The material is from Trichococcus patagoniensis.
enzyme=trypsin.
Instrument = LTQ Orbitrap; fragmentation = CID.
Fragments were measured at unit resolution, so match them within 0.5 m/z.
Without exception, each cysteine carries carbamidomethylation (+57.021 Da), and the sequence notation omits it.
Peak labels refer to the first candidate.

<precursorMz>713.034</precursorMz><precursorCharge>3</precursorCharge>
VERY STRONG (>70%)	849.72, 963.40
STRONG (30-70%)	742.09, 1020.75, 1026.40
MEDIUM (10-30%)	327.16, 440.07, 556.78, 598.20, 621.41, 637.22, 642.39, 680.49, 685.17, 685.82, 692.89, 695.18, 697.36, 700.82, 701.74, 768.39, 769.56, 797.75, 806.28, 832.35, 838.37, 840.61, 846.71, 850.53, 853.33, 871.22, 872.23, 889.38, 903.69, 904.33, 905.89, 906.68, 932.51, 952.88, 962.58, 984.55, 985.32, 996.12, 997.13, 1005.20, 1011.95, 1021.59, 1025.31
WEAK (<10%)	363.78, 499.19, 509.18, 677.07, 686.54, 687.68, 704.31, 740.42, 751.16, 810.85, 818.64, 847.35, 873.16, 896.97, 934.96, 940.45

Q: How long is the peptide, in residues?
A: Number of residues: 18.

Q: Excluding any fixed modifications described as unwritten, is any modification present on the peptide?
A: No, nothing to report.

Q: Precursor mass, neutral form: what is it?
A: From (m/z − 1.00728) × 3 we get 2136.080 Da.

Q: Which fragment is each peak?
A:
871.22 → y7
556.78 → y9 2+
621.41 → y10 2+
685.17 → y11 2+
849.72 → y14 2+
905.89 → y15 2+
963.40 → y16 2+
1020.75 → y17 2+
327.16 → b3
440.07 → b4
768.39 → b7
1025.31 → b9
846.71 → b14 2+
996.12 → b17 2+
896.97 → y15-H2O 2+
509.18 → b5-H2O
637.22 → b6-H2O
751.16 → b7-NH3
499.19 → a5
742.09 → y6 or y12 2+

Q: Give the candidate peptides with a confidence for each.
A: PDNLSQIKEQLECHLGQK, high

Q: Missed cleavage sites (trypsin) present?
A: 1 missed, following K8.

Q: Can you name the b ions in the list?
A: b3, b4, b7, b9, b14 and b17.

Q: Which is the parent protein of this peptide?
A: Uncharacterized protein Veg (C8U37_10358, A0A2T5IPC7), residues 2 to 19.